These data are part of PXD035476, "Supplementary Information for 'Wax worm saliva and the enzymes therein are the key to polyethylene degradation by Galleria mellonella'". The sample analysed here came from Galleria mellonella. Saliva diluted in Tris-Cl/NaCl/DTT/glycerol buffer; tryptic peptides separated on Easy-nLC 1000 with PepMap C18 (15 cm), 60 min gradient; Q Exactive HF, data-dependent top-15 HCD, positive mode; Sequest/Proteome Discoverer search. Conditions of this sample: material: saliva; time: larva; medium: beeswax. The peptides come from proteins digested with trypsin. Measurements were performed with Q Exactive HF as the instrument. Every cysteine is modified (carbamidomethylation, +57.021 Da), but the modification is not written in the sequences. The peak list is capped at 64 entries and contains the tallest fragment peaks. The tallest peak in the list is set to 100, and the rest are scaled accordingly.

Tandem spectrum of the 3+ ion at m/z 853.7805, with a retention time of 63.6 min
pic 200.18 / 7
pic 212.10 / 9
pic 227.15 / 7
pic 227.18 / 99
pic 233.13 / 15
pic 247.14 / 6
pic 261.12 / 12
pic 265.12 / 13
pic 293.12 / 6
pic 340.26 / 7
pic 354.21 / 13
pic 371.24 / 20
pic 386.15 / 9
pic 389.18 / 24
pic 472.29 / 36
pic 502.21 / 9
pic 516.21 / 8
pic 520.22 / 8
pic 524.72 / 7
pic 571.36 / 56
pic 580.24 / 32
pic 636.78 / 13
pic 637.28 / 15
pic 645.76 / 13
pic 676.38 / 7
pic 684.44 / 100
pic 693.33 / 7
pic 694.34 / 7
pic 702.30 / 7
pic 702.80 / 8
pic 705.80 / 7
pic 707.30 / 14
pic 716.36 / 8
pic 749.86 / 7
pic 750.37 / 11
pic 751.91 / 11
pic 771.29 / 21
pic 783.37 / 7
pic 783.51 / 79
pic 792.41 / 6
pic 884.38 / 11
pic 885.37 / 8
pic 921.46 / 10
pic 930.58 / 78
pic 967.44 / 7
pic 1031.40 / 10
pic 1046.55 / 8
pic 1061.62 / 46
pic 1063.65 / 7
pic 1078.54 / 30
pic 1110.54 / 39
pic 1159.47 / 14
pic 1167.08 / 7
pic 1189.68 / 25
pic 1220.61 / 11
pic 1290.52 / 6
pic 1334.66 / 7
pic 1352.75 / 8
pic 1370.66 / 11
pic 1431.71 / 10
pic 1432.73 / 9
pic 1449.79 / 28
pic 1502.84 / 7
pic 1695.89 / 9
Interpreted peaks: y3+ = 371.24 | y4+ = 472.29 | y5+ = 571.36 | y6+ = 684.44 | y7+ = 783.51 | y8+ = 930.58 | y9+ = 1061.62 | y10+ = 1189.68 | y11+ = 1352.75 | y12+ = 1449.79 | y21++ = 1167.08 | b2+ = 227.18 | b3+ = 340.26 | b11+ = 1110.54 | b13+ = 1370.66 | b14++ = 749.86 | y3-NH3+ = 354.21 | b11-CH4SO+ = 1046.55 | PY-CO internal = 233.13 | FV internal = 247.14 | PY internal = 261.12 | PYQ internal = 389.18 | MPYQ internal = 520.22 | b14++ 13C = 750.37
Hits:
#1 LLLPM[Oxidation]GSHGGMPYQMFVIVTPVR | 0.60
#2 LLLPMGSHGGM[Oxidation]PYQMFVIVTPVR | 0.40